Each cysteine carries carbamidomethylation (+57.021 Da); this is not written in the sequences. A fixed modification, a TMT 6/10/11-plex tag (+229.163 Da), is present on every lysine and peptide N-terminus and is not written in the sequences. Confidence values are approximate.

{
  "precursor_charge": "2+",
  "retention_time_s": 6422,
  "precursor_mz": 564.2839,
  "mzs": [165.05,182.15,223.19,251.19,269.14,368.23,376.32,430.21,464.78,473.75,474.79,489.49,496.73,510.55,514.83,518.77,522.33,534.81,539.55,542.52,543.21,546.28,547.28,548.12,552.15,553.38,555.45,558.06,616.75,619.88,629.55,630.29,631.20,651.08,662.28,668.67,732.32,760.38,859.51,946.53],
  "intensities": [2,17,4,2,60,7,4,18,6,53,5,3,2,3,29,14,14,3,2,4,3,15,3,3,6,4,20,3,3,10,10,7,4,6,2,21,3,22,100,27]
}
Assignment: GIGDGMVSY
Probability correct: 98%
Mods: only the fixed ones | Mass error: +0.1 ppm | Intensity explained: 50% | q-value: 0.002 | From protein: Ubiquitin-conjugating enzyme (PAPYR_10118, A0ABQ8UAI9) | Location: 22-30 | Species: Paratrimastix pyriformis | Neutral mass: 1126.553 Da | Residues whose order the peaks leave open: G1-G5
Ion assignments: [(182.15, "y1"), (251.19, "y2-H2O"), (269.14, "y2"), (368.23, "y3"), (555.45, "p-H2O²⁺"), (629.55, "b5"), (760.38, "b6"), (859.51, "b7"), (946.53, "b8")]

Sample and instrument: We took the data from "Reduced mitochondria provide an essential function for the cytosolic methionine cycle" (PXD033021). Sample organism: Paratrimastix pyriformis. The sample: material: cells; tmt channels: differential centrifugation subcellular fractions (LOPIT). Digestion of the proteins employed trypsin. Tandem mass spectra were obtained on Orbitrap Fusion by means of CID fragmentation. Fragment m/z values are accurate only to about 0.5.